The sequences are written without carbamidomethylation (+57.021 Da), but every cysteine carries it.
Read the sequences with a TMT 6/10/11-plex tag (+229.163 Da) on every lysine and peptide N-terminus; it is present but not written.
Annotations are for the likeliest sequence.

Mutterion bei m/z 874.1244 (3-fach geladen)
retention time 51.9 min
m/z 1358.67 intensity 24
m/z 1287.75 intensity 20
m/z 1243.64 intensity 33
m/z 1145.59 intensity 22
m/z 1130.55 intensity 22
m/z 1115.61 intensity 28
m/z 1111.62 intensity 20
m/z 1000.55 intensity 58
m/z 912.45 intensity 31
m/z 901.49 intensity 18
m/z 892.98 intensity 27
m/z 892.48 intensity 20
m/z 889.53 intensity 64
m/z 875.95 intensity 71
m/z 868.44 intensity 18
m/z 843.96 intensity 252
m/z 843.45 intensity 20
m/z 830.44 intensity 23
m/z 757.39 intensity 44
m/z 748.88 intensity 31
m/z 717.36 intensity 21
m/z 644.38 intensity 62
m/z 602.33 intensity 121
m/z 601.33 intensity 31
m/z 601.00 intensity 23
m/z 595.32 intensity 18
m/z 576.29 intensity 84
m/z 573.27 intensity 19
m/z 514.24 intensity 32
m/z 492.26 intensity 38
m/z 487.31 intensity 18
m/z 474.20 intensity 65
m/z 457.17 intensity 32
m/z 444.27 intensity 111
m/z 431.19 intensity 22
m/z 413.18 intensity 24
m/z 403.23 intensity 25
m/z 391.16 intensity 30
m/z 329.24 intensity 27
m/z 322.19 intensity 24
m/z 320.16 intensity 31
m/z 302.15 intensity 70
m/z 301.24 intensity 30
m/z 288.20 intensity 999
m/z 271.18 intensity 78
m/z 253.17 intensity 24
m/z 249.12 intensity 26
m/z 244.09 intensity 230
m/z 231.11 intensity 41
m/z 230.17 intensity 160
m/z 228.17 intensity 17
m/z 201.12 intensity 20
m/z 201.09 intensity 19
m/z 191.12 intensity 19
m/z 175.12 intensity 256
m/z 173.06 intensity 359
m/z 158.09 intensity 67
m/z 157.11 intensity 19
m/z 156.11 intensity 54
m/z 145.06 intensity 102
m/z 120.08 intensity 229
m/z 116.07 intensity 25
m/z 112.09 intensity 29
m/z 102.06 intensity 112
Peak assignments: y1 at 175.12; y2 at 288.20; y7^2+ at 403.23; y20^2+ at 1145.59; b2 at 444.27; b4 at 644.38; y1-18 at 157.11; y1-17 at 158.09; y2-17 at 271.18; parent-17^3+ at 868.44; immonium E at 102.06; immonium R-17 at 112.09; whole tag at 230.17
Ranking:
* TP[+15.9949]SLGALEDRVRDCITESSLR (0.40)
* VVESMQSTLDAEIRSRNDALR via the M+1 peak (0.05)
* something else (0.55)

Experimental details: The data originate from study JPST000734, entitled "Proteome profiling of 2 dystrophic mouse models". The sample was taken from Mus musculus. Proteins were digested with trypsin. Instrument: Q Exactive (fragmentation by HCD).